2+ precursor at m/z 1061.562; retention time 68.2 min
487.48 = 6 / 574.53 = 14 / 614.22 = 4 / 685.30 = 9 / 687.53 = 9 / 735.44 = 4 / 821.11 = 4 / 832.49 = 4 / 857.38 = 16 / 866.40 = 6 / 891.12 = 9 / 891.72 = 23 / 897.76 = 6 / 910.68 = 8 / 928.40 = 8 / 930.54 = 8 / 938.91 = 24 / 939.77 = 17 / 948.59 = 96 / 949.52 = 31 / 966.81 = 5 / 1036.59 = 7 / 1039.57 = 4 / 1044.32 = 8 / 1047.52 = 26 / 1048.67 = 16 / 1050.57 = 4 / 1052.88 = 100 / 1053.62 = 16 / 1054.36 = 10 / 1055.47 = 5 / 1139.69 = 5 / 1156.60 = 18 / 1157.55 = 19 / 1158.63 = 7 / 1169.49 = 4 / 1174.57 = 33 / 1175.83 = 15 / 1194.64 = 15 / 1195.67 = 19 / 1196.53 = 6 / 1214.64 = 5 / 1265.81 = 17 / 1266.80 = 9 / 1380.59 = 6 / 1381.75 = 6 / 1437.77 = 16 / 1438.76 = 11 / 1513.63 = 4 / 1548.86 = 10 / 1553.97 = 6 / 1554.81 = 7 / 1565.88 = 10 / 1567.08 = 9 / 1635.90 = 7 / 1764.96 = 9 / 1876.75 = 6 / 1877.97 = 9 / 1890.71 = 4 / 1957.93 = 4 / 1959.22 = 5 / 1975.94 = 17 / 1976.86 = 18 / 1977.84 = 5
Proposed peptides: {"LIDTNGAGDAFVGGFLSQLVK": "99%"}
Molecular formula: C96H152N24O30
Explained intensity: 73%
Bonds covered: 15 of 20
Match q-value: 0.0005
Measured neutral mass: 2121.109 Da
What each peak is: {"p-H2O++": 1052.88, "y9+": 948.59, "b12+": 1174.57, "y9+ M+1": 949.52, "y10+": 1047.52, "y8+": 891.72, "b12-NH3+": 1157.55, "b20+ M+1": 1976.86, "b12-H2O+": 1156.60, "b20+": 1975.94, "y12+": 1265.81, "y14+": 1437.77, "b9+": 857.38, "y10+ M+1": 1048.67, "y11+": 1194.64, "y5+": 574.53, "y14+ M+1": 1438.76, "b16+": 1548.86, "y16+": 1565.88, "b7+": 685.30, "y6+": 687.53, "y19-H2O+": 1877.97, "y12+ M+1": 1266.80, "y18++": 891.12, "y9-H2O+": 930.54, "b10+": 928.40, "b12-NH3+ M+1": 1158.63, "b17+": 1635.90, "y13+": 1380.59, "y13+ M+1": 1381.75, "y4+": 487.48, "b19+": 1876.75, "b13-NH3+": 1214.64, "b20-H2O+": 1957.93, "b6+": 614.22}

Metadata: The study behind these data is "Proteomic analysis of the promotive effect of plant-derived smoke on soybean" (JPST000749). Experimental condition: organism: Glycine max (soybean). The digestion used trypsin. Analysis was carried out on LTQ Orbitrap. Fragment m/z values are accurate only to about 0.5.